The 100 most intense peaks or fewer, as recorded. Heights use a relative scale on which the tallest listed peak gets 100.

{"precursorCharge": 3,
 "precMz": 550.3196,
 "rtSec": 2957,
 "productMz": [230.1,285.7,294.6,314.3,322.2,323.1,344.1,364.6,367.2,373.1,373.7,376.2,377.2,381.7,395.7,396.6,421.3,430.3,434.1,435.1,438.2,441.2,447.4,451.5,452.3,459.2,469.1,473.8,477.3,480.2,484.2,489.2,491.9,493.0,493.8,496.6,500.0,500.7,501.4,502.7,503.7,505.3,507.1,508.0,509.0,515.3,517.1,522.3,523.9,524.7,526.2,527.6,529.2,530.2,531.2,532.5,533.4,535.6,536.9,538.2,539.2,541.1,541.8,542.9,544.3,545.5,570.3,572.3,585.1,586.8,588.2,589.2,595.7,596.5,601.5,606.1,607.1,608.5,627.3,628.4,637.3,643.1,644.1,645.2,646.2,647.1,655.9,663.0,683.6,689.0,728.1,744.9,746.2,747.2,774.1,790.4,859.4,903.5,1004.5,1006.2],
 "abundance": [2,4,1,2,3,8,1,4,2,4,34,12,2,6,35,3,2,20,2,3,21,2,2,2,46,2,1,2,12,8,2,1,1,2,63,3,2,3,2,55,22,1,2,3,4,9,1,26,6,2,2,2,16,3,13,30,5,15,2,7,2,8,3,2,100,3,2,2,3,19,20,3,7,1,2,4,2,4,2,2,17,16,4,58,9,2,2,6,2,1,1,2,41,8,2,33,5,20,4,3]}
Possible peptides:
- (tmt)-HIYFITGE(-h2o)TK(tmt) 60%
- (tmt)-HIYFITGET(-h2o)K(tmt) 30%
Positional isomers that this scan does not fully resolve.
Protein match: Heat shock protein HSP 90-alpha (Hsp90aa1, P07901)
Location: 491-500
Precursor neutral mass: 1647.937 Da
Ion assignments, assuming the first: 544.3: precursor-H2O(3+); 493.8: b6-H2O(2+); 645.2: y4; 502.7: b6(2+); 452.3: b5(2+) or a2; 746.2: y5; 395.7: b4(2+); 373.7: y5(2+); 790.4: b4; 522.3: b7-H2O(2+); 903.5: b5; 588.2: y3; 430.3: y6(2+); 586.8: b8(2+); 637.3: b9(2+); 643.1: b3; 531.2: b7(2+); 477.3: y2; 376.2: y1; 646.2: y4 13C; 323.1: y4(2+); 480.2: b2; 747.2: y5 13C; 859.4: y6; 644.1: b3 13C; 1004.5: b6; 589.2: y3 13C; 570.3: y3-H2O; 367.2: b1; 627.3: y4-H2O; 377.2: y1 13C

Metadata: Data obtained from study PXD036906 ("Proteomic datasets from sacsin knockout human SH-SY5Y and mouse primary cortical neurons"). The sample was obtained from Mus musculus. Cleavage enzyme: trypsin. Fragmentation by CID. Fragments were measured at unit resolution, so match them within 0.5 m/z.